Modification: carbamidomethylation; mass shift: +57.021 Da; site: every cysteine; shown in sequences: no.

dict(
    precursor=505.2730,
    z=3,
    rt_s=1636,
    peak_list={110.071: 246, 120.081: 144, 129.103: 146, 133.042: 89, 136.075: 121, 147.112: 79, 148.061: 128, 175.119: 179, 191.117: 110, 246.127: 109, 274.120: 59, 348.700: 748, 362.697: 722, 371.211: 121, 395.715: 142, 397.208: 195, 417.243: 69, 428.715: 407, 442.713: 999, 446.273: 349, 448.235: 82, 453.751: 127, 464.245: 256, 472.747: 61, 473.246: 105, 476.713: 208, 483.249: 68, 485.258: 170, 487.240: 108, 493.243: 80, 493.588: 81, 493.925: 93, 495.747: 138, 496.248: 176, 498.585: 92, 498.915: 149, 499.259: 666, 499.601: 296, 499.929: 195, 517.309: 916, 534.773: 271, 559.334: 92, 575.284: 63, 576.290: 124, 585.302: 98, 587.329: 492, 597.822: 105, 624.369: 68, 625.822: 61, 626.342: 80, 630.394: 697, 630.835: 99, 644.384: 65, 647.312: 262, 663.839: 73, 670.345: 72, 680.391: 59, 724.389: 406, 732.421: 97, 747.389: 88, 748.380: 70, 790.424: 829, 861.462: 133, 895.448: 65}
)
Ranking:
* YRGPLHCLATVAR (almost certain)
PTMs: only the fixed ones
Chemical formula: C66H108N22O17S
Monoisotopic mass: 1512.7984 Da
Precursor error: -0.8 ppm
Cleavages seen: 8 of 12
Marked peaks:
110.071,imm(H)
133.042,imm(C(cam))
136.075,imm(Y)
175.119,y1
246.127,internal CL-CO
274.120,internal CL
362.697,b6++
395.715,y7++
442.713,b7++
446.273,y4
464.245,y8++
499.259,b8++
499.601,precursor-NH3+++
517.309,y5
534.773,b9++
559.334,a5
576.290,b10-H2O++
585.302,b10++
587.329,b5
597.822,y11++
625.822,b11-H2O++
630.394,y6
670.345,b12++
724.389,b6
790.424,y7

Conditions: Experimental condition: run type: standard. Precursor fragmentation: HCD. Material: synthetic peptides.